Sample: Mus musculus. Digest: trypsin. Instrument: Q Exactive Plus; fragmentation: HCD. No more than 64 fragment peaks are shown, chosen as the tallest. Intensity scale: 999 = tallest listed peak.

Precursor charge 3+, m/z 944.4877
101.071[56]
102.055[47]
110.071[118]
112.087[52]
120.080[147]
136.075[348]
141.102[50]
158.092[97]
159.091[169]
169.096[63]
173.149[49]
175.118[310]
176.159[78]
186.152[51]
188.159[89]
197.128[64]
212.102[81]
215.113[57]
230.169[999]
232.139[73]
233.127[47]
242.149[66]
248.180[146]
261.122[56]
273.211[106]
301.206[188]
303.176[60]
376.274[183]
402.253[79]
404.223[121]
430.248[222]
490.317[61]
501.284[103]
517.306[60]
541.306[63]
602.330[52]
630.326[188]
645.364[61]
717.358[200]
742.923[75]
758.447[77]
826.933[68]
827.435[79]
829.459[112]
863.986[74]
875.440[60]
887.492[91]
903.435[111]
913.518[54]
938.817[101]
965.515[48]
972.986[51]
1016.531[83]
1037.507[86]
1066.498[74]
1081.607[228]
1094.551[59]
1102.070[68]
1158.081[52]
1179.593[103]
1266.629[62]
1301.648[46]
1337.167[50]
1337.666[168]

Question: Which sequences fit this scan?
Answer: (tmt)-AEAESWYQTK(tmt)YEELQITAGR - almost certain

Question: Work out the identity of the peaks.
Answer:
| m/z | ion |
|---|---|
| 175.118 | y1 |
| 232.139 | y2 |
| 303.176 | y3 |
| 404.223 | y4 |
| 517.306 | y5 |
| 645.364 | y6 |
| 758.447 | y7 |
| 887.492 | y8 |
| 1016.531 | y9 |
| 1179.593 | y10 |
| 301.206 | b1 |
| 430.248 | b2 |
| 501.284 | b3 |
| 630.326 | b4 |
| 717.358 | b5 |
| 903.435 | b6 |
| 1066.498 | b7 |
| 826.933 | b10^2+ |
| 972.986 | b12^2+ |
| 1037.507 | b13^2+ |
| 1158.081 | b15^2+ |
| 158.092 | y1-NH3 |
| 215.113 | y2-NH3 |
| 273.211 | a1 |
| 402.253 | a2 |
| 602.330 | a4 |
| 875.440 | a6 |
| 938.817 | precursor-NH3^3+ |
| 242.149 | int(LQ) |
| 101.071 | imm(Q) |
| 102.055 | imm(E) |
| 112.087 | imm(R-NH3) |
| 136.075 | imm(Y) |
| 159.091 | imm(W) |
| 230.169 | tag ion |
| 827.435 | b10^2+ isotope |

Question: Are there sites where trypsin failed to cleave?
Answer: The count is 1, after K10.

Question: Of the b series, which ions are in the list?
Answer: b1, b2, b3, b4, b5, b6, b7, b10, b12, b13 and b15.

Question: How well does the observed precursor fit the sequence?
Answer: The theoretical value, m/z 944.4920, yields a relative error of -4.6 ppm.